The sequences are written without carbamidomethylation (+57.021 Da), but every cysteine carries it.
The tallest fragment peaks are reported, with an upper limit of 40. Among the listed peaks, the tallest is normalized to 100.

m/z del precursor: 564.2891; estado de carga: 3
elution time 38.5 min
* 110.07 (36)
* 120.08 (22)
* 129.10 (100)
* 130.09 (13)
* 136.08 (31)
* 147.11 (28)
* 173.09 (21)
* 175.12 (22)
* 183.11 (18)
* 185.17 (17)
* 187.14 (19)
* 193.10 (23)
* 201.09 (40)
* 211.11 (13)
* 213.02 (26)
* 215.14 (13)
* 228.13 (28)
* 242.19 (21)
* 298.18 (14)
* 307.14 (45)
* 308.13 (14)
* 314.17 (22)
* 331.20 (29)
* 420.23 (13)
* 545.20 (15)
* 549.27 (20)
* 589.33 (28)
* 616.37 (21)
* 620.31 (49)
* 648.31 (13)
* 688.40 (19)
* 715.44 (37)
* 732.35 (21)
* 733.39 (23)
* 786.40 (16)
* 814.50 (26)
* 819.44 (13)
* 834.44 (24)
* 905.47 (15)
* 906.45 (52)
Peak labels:
  129.10 y1-H2O
  130.09 y1-NH3
  147.11 y1
  242.19 b2
  307.14 y2
  314.17 internal-LAE
  420.23 y3
  545.20 internal-P(+15.99)GMNE
  549.27 y4
  620.31 y5
  733.39 y6
  834.44 y7
  905.47 y8
Candidate peptides: {"KLP(+15.99)GMNEATLAEICK": 0.55, "KLPGM(+15.99)NEATLAEICK": 0.45}
Same sequence; the site is what is uncertain.
From protein: Apolipoprotein Bb, tandem duplicate 1 isoform X1 (apobb.1, A0A8M2B7H0); Protein's organism: Danio rerio; Observed mass: 1689.845 Da

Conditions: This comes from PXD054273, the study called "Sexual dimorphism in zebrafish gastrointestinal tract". The material is from Danio rerio. Sample conditions: material: gastrointestinal tract. The enzyme used for digestion was trypsin. Instrument used: Q Exactive HF. Fragmentation used: HCD.